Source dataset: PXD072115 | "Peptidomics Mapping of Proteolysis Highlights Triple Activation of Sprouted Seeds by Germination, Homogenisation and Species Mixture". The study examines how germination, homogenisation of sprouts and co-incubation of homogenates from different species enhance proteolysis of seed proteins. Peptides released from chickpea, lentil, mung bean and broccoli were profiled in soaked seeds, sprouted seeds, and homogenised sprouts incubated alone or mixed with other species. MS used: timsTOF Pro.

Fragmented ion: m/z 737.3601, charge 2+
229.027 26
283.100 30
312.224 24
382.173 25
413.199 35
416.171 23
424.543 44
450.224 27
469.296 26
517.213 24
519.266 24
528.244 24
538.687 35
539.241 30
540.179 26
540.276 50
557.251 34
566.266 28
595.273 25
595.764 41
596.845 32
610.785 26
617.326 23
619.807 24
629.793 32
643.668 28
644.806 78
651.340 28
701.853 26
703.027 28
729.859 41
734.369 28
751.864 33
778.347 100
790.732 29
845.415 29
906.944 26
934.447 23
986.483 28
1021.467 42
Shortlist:
- PINQSGVGMTGEAGR	60%
Identified fragments: 778.347 y8 | 540.276 b5 | 1021.467 y11 | 566.266 y12-H2O^2 | 934.447 y10